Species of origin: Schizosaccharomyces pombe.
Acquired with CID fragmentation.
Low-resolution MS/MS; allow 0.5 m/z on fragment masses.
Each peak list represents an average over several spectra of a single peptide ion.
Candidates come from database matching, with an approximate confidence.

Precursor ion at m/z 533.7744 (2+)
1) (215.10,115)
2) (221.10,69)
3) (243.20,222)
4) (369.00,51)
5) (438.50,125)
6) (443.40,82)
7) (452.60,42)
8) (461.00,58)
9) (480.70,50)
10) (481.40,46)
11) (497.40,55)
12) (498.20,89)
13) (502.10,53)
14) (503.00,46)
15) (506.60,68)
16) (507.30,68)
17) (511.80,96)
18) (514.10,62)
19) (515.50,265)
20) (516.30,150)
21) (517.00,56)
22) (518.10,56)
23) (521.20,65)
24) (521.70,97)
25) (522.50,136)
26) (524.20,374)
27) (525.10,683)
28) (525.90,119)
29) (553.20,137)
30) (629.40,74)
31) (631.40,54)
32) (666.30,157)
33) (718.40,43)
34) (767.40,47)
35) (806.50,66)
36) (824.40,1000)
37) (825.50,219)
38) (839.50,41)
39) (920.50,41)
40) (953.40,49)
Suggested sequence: LEGTIDYQK (0.99)
Mods: none
Elemental formula: C47H75N11O17
Calculated monoisotopic mass: 1065.5342 Da
Explained intensity: 56%
Source protein: Probable 26S proteasome subunit rpt4 (rpt4, O74445)
Residues: 379-387
Organism: Schizosaccharomyces pombe
Stretches of unproven order: Y7-Q8
Marked peaks:
ion	m/z
y7	824.40
p-H2O(2+)	525.10
b2	243.20
y7 iso1	825.50
y5	666.30
y4	553.20
y3	438.50
a2	215.10
b6	629.40
y7-H2O	806.50
b5	514.10
y8	953.40
y6	767.40
b8	920.50